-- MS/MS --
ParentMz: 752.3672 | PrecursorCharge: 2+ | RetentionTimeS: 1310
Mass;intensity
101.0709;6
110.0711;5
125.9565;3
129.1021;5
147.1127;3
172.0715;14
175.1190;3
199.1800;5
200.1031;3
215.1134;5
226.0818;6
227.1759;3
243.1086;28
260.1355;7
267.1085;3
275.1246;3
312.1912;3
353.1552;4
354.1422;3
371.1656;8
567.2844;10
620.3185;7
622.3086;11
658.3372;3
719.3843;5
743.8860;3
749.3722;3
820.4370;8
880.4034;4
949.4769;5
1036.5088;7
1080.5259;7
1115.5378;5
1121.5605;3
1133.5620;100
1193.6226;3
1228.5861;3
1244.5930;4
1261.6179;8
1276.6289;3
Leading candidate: NGAQPSETVNSMIR, almost certain, 99%
Mods: none | Theoretical neutral mass: 1502.7147 Da | Bond coverage: 9 of 13 | From protein: Small ribosomal subunit protein bS16 (rpsP, B2UMG5) | Position in protein: 62-75 | Measured neutral mass: 1502.720 Da
Peaks accounted for:
175.1190 → y1
620.3185 → y5
719.3843 → y6
820.4370 → y7
949.4769 → y8
1036.5088 → y9
1133.5620 → y10
567.2844 → y10^2
1261.6179 → y11
172.0715 → b2
243.1086 → b3
371.1656 → b4
1244.5930 → y11-NH3
622.3086 → y11-H2O^2
226.0818 → b3-NH3
353.1552 → b4-H2O
354.1422 → b4-NH3
215.1134 → a3
200.1031 → int(AQ)
101.0709 → immonium Q

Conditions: Sample origin: Akkermansia muciniphila ATCC BAA-835. Sample details: strain: MucT (ATCC BAA-835); material: cells; medium: basal medium; treatment: vehicle control; time: 12 h. Digest: trypsin. The fragmentation method was HCD, and the measurements were made on Orbitrap Exploris 480.